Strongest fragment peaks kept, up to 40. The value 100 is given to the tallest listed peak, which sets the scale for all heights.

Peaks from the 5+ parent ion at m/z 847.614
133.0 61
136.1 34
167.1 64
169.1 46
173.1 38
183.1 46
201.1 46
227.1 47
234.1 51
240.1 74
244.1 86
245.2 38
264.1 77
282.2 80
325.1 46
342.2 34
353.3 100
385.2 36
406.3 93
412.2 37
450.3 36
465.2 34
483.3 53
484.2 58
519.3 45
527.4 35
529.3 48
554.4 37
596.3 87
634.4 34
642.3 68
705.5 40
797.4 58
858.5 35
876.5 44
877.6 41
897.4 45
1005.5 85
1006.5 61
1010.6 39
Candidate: no reliable match

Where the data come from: organism=Mus musculus. MS/MS acquired on Orbitrap Fusion Lumos. MS2 resolution: low (0.5 m/z tolerance).